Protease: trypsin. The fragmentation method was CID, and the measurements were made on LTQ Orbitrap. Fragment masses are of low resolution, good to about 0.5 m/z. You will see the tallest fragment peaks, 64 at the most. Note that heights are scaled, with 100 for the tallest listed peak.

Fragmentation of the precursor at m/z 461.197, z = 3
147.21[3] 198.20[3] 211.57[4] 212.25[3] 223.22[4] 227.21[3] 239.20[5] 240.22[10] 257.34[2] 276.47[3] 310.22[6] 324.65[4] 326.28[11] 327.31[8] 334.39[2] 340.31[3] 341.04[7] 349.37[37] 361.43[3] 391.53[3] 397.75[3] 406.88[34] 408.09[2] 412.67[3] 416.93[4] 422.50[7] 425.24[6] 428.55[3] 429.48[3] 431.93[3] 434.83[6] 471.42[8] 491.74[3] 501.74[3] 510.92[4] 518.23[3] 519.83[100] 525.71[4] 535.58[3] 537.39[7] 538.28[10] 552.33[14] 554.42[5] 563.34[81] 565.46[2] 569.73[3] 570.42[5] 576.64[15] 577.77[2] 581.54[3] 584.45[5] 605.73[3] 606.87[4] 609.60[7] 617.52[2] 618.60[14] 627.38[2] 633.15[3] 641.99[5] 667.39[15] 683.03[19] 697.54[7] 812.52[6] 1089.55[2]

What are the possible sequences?
QQSPEDC(+57.02)DFKK
Assignment confidence: 99%

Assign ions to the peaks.
| m/z | ion |
|---|---|
| 147.21 | y1 +K |
| 422.50 | y3 +FK |
| 537.39 | y4 +D |
| 697.54 | y5 +C(+57.02) |
| 349.37 | y5++ |
| 812.52 | y6 +D |
| 406.88 | y6++ |
| 471.42 | y7++ +E |
| 519.83 | y8++ +P |
| 563.34 | y9++ +S |
| 627.38 | y10++ +Q |
| 570.42 | b5 |
| 240.22 | b2-NH3 |
| 326.28 | b3-H2O |
| 552.33 | b5-H2O |
| 667.39 | b6-H2O |
| 618.60 | b10++ or y10-H2O++ |

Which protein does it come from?
Cathelicidin antimicrobial peptide (CAMP, P49913), residues 91 to 101.